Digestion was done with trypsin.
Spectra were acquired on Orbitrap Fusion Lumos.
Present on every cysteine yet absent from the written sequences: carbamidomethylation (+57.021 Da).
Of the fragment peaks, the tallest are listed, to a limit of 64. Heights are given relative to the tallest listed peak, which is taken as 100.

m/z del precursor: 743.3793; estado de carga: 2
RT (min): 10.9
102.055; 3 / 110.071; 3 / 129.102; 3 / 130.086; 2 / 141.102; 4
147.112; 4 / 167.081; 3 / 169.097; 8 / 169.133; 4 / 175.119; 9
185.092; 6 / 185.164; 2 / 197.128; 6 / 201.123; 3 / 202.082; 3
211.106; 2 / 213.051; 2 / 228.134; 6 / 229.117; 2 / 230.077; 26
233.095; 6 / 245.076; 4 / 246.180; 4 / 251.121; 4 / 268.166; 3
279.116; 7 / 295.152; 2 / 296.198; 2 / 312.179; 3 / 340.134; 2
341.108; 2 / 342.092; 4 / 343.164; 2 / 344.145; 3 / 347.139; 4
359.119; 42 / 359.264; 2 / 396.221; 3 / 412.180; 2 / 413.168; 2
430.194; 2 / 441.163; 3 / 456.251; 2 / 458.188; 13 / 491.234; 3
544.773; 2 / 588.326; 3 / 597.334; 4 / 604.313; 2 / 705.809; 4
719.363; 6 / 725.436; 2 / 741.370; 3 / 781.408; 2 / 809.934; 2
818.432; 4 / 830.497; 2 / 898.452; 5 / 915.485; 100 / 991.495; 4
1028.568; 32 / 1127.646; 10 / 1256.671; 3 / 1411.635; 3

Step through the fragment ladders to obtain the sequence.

The precursor is at m/z 743.3793, its charge is 2+, and its neutral mass is 1484.744 Da.

y series | from C-terminus | start H2O + H+ (19.018):
y1 175.119: +156.101 = R
y2 312.179: +137.060 = H
y4 588.326: +276.147 = possibly L/I + Y
y5 719.363: +131.037 = M
y6 818.432: +99.069 = V
y7 915.485: +97.053 = P
y8 1028.568: +113.083 = L/I
y9 1127.646: +99.078 = V
y10 1256.671: +129.025 = E
Interval from the last y ion to the full peptide (MH+): 229.08 = possibly D + N

b ladder from the N-terminus, baseline proton = 1.007:
b2 230.077: +229.070 = possibly D + N
b3 359.119: +129.042 = E
b4 458.188: +99.069 = V

So far the sequence reads [229.070 Da]EVLPVM[276.147 Da]HR, with masses in place of the unread parts. L = Leu or Ile.

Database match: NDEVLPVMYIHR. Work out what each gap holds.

- ND: calculated 229.070, observed 229.070
- YI: calculated 276.147, observed 276.147
Its calculated mass is 1484.745 Da, and the precursor gives 1484.744.

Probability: 99%
Assignments: 102.055 (imm(E)) | 110.071 (imm(H)) | 169.133 (internal-PV-CO) | 175.119 (y(1)) | 197.128 (internal-PV) | 201.123 (internal-EV-CO) | 202.082 (a(2)) | 211.106 (internal-EV-H2O) | 213.051 (b(2)-NH3) | 229.117 (internal-EV) | 230.077 (b(2)) | 245.076 (internal-DE) | 295.152 (y(2)-NH3) | 312.179 (y(2)) | 341.108 (b(3)-H2O) | 342.092 (b(3)-NH3) | 344.145 (internal-DEV) | 359.119 (b(3)) | 430.194 (a(4)) | 441.163 (b(4)-NH3) | 458.188 (b(4)) | 491.234 (internal-PVMY) | 588.326 (y(4)) | 604.313 (internal-PVMYI) | 719.363 (y(5)) | 741.370 (internal-PVMYIH) | 818.432 (y(6)) | 898.452 (y(7)-NH3) | 915.485 (y(7)) | 1028.568 (y(8)) | 1127.646 (y(9)) | 1256.671 (y(10))